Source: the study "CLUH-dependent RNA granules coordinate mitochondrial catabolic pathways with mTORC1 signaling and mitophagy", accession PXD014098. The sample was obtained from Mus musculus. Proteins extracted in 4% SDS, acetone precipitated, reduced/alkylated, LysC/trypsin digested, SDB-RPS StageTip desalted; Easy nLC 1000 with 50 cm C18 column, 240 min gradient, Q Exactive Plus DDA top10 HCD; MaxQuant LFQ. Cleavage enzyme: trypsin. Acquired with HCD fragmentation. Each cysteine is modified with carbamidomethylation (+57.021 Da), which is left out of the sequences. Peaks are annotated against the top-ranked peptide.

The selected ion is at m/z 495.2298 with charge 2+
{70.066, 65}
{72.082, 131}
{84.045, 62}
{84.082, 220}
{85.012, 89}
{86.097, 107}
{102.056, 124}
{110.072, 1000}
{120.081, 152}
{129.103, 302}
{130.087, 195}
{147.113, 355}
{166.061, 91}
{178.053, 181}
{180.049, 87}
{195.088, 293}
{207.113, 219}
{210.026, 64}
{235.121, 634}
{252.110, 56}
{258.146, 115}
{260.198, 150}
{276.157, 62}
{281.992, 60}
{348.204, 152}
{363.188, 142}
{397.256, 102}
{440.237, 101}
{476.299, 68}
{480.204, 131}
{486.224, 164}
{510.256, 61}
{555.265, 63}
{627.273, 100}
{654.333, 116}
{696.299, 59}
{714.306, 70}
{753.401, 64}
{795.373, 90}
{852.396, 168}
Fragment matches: [(147.113, "y1+ +K"), (276.157, "y2+ +E"), (363.188, "y3+ +S"), (510.256, "y4+ +F"), (795.373, "y7+ +GPM"), (852.396, "y8+ +G"), (195.088, "b2+ +HG"), (252.110, "b3+ +G"), (480.204, "b5+ +PM"), (627.273, "b6+ +F"), (714.306, "b7+ +S"), (129.103, "y1-H2O+"), (130.087, "y1-NH3+"), (258.146, "y2-H2O+"), (696.299, "b7-H2O+"), (486.224, "precursor-H2O++"), (70.066, "immonium P"), (84.045, "immonium E-H2O"), (84.082, "immonium K-NH3"), (102.056, "immonium E"), (110.072, "immonium H"), (120.081, "immonium F")]
Candidate: HGGPMFSEK
Match probability: 0.99
Molecular formula: C43H64N12O13S | Matched intensity: 62% | Bond coverage: 7 of 8